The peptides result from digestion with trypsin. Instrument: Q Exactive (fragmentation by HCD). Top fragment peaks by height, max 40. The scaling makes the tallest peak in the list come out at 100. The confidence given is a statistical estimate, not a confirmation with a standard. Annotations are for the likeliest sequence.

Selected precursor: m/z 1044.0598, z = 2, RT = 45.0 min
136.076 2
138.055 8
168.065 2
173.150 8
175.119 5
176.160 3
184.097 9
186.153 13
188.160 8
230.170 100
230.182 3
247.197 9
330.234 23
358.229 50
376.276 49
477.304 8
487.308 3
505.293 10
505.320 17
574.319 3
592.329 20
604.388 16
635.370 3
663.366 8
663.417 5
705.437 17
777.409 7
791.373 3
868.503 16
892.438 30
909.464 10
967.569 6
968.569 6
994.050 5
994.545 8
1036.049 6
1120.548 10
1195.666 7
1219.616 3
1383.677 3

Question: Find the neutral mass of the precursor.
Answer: Neutral mass = 2 × (m/z − 1.00728) = 2086.105 Da.

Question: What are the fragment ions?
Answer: [(376.276, "y1"), (505.320, "y2"), (604.388, "y3"), (705.437, "y4"), (868.503, "y5"), (967.569, "y6"), (1195.666, "y7"), (358.229, "b1"), (505.293, "b2"), (592.329, "b3"), (663.366, "b4"), (777.409, "b5"), (892.438, "b6"), (1120.548, "b7"), (1219.616, "b8"), (487.308, "y2-H2O"), (574.319, "b3-H2O"), (330.234, "a1"), (477.304, "a2"), (635.370, "a4"), (136.076, "Imm-Y"), (230.170, "whole tag"), (968.569, "y6 iso1")]

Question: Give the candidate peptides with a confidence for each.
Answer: [+229.1629]-QFSANDK[+100.0160]VYTVEK[+229.1629]
Confidence: 0.90
Also possible: none close

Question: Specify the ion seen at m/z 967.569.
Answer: That's y6 at m/z 967.569, in other words the last 6 residues (VYTVEK), charge 1+.